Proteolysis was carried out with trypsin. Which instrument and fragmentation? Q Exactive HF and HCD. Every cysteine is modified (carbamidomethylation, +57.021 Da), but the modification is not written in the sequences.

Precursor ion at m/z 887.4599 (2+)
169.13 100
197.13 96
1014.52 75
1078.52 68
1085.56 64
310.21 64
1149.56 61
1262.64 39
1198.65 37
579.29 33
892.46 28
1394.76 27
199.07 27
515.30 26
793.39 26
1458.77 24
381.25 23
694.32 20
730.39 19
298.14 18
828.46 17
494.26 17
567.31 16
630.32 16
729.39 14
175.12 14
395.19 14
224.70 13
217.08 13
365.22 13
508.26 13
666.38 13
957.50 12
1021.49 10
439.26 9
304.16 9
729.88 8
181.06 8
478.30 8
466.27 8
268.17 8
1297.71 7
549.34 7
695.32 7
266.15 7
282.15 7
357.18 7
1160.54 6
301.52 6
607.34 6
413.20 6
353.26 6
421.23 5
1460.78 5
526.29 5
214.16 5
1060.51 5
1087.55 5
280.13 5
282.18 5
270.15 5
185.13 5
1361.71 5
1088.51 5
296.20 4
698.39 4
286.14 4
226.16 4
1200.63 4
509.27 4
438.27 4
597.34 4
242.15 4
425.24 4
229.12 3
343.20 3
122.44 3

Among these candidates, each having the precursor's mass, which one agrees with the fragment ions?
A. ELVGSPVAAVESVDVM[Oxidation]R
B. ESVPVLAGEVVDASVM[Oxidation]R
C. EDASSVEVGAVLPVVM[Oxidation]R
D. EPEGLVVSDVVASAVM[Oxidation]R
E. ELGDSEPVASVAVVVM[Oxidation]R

B (ESVPVLAGEVVDASVM[Oxidation]R).

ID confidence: confident
Labelled peaks: 175.12 y1, 199.07 b2-H2O, 217.08 b2, 242.15 internal-LAG, 286.14 internal-GEV, 296.20 internal-VPV, 298.14 b3-H2O, 310.21 internal-PVL, 357.18 internal-AGEV, 381.25 internal-PVLA, 395.19 b4-H2O, 413.20 b4, 421.23 y3, 438.27 internal-PVLAG, 494.26 b5-H2O, 508.26 y4, 515.30 y5-CH4SO, 579.29 y5, 607.34 b6-H2O, 630.32 y6-CH4SO, 694.32 y6, 729.39 y7-CH4SO, 729.88 y14²⁺, 793.39 y7, 828.46 y8-CH4SO, 892.46 y8, 957.50 y9-CH4SO, 1014.52 y10-CH4SO, 1021.49 y9, 1060.51 y10-H2O, 1078.52 y10, 1085.56 y11-CH4SO, 1149.56 y11, 1198.65 y12-CH4SO, 1262.64 y12, 1297.71 y13-CH4SO, 1361.71 y13, 1394.76 y14-CH4SO, 1458.77 y14